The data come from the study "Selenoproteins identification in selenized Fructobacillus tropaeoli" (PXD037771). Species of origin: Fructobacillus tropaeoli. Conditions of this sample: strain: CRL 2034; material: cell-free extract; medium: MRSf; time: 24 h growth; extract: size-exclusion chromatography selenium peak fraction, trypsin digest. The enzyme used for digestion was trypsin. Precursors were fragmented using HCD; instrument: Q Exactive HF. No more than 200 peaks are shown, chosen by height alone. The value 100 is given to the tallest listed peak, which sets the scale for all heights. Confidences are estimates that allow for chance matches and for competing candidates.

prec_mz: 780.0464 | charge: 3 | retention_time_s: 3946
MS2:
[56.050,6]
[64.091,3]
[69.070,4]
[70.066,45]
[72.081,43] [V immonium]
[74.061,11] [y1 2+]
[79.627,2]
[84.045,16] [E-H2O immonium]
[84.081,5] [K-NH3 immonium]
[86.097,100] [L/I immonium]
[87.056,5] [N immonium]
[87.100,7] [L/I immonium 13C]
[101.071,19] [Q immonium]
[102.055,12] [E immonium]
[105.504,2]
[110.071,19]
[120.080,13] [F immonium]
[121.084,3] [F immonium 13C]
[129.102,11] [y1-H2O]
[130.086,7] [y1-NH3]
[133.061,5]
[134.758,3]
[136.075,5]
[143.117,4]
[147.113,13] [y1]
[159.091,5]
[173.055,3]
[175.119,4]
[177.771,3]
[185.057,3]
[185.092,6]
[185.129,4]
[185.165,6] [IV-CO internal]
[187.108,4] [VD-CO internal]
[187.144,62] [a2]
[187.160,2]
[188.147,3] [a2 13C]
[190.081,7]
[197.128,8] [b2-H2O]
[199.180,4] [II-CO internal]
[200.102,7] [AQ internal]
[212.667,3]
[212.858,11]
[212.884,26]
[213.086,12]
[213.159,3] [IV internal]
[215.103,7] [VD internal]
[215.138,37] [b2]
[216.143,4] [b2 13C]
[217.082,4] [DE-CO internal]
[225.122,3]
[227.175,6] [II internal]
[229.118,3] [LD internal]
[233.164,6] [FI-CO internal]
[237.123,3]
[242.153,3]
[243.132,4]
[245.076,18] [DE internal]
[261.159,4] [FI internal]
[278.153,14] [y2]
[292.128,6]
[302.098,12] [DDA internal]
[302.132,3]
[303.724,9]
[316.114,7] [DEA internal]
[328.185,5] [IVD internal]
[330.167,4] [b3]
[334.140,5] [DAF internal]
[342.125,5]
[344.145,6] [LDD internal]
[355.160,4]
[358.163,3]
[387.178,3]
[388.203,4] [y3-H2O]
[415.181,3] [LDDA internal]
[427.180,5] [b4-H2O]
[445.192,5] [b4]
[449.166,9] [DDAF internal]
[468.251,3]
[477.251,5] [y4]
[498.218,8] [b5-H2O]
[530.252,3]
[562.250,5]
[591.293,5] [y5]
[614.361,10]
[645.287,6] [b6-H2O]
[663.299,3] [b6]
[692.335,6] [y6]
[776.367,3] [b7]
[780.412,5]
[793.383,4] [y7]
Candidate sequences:
#1 TLDDAFIIVDEAQNTTNAQMK, firm
PTMs: none; Chemical formula: C99H160N26O37S; Calculated monoisotopic mass: 2337.1158 Da; Error: +0.7 ppm; Cleavages seen: 11 of 20; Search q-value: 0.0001; Measured neutral mass: 2337.117 Da